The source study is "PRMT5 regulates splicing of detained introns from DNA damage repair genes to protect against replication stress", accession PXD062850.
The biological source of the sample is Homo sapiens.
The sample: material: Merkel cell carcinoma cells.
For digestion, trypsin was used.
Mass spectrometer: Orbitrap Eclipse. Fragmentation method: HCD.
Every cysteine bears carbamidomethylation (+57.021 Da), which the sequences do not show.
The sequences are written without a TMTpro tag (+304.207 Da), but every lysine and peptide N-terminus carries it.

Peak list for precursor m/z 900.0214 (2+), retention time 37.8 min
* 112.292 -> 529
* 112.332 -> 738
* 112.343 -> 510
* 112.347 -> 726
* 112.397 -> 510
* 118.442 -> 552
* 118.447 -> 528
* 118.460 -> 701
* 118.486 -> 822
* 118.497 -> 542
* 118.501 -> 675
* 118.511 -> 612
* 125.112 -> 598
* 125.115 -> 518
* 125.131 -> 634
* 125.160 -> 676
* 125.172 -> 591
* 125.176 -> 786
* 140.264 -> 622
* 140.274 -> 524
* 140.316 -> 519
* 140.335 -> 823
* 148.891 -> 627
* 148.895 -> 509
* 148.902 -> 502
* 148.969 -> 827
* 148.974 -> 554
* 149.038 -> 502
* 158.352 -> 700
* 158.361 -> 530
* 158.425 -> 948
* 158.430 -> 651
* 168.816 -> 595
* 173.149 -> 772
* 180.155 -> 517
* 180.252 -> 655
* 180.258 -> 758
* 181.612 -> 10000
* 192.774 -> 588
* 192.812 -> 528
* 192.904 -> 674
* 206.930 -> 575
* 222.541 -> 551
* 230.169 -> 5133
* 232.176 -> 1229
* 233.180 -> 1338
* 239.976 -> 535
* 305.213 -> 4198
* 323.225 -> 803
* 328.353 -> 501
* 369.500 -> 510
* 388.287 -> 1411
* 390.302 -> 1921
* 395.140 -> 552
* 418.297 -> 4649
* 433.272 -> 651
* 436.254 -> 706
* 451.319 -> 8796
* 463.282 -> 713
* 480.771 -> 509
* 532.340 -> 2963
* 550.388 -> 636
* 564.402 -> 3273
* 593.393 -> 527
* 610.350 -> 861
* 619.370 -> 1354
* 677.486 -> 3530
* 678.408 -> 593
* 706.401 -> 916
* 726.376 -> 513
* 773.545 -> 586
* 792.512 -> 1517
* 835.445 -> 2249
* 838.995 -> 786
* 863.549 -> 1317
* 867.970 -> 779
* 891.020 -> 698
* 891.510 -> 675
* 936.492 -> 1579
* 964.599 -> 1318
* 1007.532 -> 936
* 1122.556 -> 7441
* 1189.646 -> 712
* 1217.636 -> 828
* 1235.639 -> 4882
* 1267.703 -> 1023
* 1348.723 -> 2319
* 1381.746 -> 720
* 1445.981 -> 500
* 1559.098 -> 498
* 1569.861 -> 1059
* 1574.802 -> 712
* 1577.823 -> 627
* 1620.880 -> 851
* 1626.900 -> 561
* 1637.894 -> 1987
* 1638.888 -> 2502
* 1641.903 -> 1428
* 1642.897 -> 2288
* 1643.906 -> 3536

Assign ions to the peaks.
ion	m/z
y1 +K	451.32
y2 +L	564.40
y3 +L	677.49
y4 +D	792.51
y5 +A	863.55
y6 +T	964.60
y9 +SSE	1267.70
y10 +N	1381.75
b1 +L	418.30
b2 +N	532.34
b3 +S	619.37
b4 +S	706.40
b5 +E	835.45
b6 +T	936.49
b7 +A	1007.53
b8 +D	1122.56
b9 +L	1235.64
b10 +L	1348.72
b9-18	1217.64
a1	390.30
a4	678.41
prec-18^2+	891.02
prec-17^2+	891.51
intact tag	305.21

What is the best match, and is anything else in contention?
LNSSETADLLK
Confidence in the match: 0.99
Other contenders: none close

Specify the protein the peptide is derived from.
TATA element modulatory factor (TMF1, P82094), residues 539 to 549.

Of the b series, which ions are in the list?
b1, b2, b3, b4, b5, b6, b7, b8, b9 and b10.